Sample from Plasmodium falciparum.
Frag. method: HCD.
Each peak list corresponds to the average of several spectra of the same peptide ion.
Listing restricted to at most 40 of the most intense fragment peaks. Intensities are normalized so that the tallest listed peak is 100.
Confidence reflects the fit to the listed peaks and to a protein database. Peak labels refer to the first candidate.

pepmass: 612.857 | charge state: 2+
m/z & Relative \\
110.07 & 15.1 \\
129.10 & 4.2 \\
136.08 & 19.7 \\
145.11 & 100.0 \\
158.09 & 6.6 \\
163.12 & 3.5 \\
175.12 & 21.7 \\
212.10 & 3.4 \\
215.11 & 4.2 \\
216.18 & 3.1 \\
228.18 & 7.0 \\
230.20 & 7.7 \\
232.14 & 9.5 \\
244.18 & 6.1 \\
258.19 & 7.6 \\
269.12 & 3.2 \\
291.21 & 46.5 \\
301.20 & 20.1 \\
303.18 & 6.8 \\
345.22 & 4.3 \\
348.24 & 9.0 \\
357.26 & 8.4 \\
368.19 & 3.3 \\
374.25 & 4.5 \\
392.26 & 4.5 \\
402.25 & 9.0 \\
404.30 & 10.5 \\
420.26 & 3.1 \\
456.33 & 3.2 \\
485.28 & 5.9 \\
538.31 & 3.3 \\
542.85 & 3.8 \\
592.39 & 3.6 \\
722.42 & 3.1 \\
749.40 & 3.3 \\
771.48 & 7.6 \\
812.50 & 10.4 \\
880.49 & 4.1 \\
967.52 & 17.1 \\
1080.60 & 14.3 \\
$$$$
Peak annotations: {"175.12": "y1 +R", "232.14": "y2 +G", "722.42": "y6", "967.52": "y9 +SGT", "258.19": "b1 +[+144.1021]-I", "345.22": "b2 +S", "402.25": "b3 +G", "880.49": "b7", "158.09": "y1-NH3", "215.11": "y2-NH3", "485.28": "b4-H2O", "749.40": "b6-H2O", "230.20": "a1", "374.25": "a3", "136.08": "immonium Y", "145.11": "cleaved tag"}
Putative peptide: [+144.1021]-ISGTYTLIGR, very strong
Elemental formula: C52[13C]3H93N14[15N]O16; Calculated monoisotopic mass: 1223.6996 Da